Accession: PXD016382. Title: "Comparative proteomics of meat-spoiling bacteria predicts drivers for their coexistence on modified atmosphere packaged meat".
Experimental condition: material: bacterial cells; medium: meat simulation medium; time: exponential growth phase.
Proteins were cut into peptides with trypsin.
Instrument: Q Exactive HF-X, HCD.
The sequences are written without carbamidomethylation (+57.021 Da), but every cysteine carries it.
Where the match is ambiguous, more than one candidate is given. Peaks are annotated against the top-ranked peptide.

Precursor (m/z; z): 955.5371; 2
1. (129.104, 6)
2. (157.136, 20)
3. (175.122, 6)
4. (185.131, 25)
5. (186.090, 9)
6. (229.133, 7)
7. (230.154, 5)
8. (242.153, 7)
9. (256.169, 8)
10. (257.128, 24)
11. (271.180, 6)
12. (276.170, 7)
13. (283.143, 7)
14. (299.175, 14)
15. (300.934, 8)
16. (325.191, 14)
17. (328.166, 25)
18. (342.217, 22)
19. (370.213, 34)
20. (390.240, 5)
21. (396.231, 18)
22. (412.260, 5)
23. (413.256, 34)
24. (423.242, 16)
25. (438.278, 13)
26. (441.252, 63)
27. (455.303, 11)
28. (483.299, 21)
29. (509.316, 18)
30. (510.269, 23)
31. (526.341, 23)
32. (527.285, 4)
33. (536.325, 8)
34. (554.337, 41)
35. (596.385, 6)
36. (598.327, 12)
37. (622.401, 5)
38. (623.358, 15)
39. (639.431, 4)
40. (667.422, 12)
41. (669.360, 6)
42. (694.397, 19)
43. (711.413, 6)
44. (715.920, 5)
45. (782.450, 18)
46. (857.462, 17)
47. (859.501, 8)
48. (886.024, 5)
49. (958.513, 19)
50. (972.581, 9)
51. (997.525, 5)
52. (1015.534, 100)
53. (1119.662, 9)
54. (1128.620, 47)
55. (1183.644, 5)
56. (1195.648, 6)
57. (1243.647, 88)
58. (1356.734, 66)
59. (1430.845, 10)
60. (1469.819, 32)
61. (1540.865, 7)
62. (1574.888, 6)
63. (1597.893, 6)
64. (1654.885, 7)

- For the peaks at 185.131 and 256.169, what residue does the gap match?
  The residue mass of alanine (A) is 71.037, which matches the gap of 71.038.

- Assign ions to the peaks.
  157.136: a2; 175.122: y1; 185.131: b2; 186.090: AGG internal; 242.153: LAG internal; 256.169: b3; 257.128: AGGA internal; 276.170: y2; 299.175: LAGG internal; 342.217: a5; 370.213: b5; 413.256: a6; 423.242: y3; 441.252: b6; 510.269: y4; 526.341: a7; 536.325: b7-18; 554.337: b7; 623.358: y5; 639.431: a8; 667.422: b8; 694.397: y6; 782.450: b9; 857.462: y7; 958.513: y8; 997.525: y9-18; 1015.534: y9; 1128.620: y10; 1243.647: y11; 1356.734: y12; 1469.819: y13; 1540.865: y14; 1597.893: y15

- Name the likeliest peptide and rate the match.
  ALAGGALLDIGTYALSFTR (confident, 99%)